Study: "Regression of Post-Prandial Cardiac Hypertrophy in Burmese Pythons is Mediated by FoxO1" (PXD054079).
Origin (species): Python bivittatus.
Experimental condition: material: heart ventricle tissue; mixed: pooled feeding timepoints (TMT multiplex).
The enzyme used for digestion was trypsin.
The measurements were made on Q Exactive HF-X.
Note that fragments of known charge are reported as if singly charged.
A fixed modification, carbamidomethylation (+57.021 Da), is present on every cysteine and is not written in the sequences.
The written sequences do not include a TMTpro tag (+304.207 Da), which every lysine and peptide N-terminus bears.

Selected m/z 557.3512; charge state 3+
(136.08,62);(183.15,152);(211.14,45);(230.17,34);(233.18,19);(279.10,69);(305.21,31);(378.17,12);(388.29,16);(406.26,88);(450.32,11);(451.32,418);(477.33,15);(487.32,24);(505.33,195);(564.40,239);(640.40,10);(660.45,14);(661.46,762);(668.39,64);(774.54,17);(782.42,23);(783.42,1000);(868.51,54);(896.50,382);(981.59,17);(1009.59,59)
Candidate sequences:
#1 TVYDLLPLK - 99%
Modifications: only the fixed ones; Calculated mass: 1669.0311 Da; Precursor error: +0.4 ppm; Intensity explained: 97%; From protein: Alpha-2-macroglobulin (LOC103057914, A0A9F5J5F3); Location: 606-614; Species: Python bivittatus; Neutral mass: 1669.032 Da; Order not shown by the fragments: none
Matched peaks: y1+ at 451.32 | y2+ at 564.40 | y3+ at 661.46 | y4+ at 774.54 | b1+ at 406.26 | b2+ at 505.33 | b3+ at 668.39 | b4+ at 783.42 | b5+ at 896.50 | b6+ at 1009.59 | b2-H2O+ at 487.32 | a2+ at 477.33 | a3+ at 640.40 | a5+ at 868.51 | a6+ at 981.59 | internal LP-CO at 183.15 | internal LP at 211.14 | internal YD at 279.10 | internal VYD at 378.17 | imm. Y at 136.08 | tag ion at 305.21